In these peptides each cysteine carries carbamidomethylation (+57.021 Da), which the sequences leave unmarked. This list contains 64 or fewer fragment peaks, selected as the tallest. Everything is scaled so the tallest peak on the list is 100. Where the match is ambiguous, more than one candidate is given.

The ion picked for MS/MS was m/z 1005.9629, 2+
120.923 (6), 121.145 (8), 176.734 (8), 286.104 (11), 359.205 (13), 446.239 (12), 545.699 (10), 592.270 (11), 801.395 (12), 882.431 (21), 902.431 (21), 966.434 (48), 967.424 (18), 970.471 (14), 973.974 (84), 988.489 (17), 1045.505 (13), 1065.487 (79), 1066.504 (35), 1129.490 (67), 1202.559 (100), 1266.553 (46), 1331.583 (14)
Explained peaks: 359.205 is y3 | 446.239 is y4 | 966.434 is y9 | 1129.490 is y10 | 1266.553 is y11 | 882.431 is b8 | 1045.505 is b9 | 902.431 is y9-CH4SO | 1202.559 is y11-CH4SO
Sequence: ISSESLQHYTGTNM[+15.9949]SPSR, 0.90
Modified residues: oxidation on M14 | Elemental formula: C82H131N25O32S | Calculated monoisotopic mass: 2009.9113 Da | Precursor mass error: -0.0 ppm | Intensity explained: 51% | Protein match: Cytochrome b-c1 complex subunit 2, mitochondrial-like (LOC113496410, A0A7E5VSY1) | Residues: 192-209 | Protein's organism: Trichoplusia ni

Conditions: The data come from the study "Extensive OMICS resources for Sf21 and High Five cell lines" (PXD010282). Species in the dataset: Spodoptera frugiperda and Trichoplusia ni. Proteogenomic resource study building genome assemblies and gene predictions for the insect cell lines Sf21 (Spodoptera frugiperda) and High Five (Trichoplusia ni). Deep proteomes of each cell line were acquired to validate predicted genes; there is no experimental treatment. Experimental condition: strain: High Five; material: cells; extract: tryptic peptides, high pH reversed-phase prefractionated; method: MaxQuant Andromeda peak list, HCD FTMS. Digestion: trypsin. The software merged each recognised isotope cluster into one peak at charge 1.